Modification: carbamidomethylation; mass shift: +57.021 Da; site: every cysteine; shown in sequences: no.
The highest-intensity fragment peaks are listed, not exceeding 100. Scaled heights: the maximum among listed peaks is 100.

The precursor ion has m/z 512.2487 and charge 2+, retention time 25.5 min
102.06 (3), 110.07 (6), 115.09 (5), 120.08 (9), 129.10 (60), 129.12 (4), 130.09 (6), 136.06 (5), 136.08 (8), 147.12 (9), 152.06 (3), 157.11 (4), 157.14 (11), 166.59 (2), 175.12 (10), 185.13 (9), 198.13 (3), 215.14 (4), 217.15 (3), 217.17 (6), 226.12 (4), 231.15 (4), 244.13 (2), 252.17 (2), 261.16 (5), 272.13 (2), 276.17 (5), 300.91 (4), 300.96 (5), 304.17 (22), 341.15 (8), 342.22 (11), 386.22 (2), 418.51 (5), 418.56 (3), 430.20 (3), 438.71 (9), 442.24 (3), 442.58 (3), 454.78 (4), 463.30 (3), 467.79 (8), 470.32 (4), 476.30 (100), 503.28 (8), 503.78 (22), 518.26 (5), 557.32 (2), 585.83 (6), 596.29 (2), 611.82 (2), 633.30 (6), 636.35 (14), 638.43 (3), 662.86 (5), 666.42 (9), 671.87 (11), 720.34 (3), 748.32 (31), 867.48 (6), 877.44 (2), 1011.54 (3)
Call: FKDDVDER
Probability correct: 0.99
Modified residues: none; Chemical formula: C43H66N12O17; Monoisotopic mass: 1022.4669 Da; Error: +15.6 ppm; Share of listed intensity explained: 21%; Bond coverage: 6 of 7; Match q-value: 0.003; Measured neutral mass: 1022.483 Da; Order not shown by the fragments: V5-D6
Peak annotations: 748.32 (y6) | 304.17 (y2) | 175.12 (y1) | 438.71 (y7²⁺) | 120.08 (imm F) | 633.30 (y5) | 518.26 (y4) | 276.17 (b2) | 157.11 (y1-H2O) | 129.12 (imm R) | 430.20 (y7-NH3²⁺) | 102.06 (imm E)

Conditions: Experimental condition: material: bacterial cells; medium: meat simulation medium; time: exponential growth phase. The digesting enzyme was trypsin. The mass spectrometer used was Q Exactive HF-X, with HCD as the fragmentation method.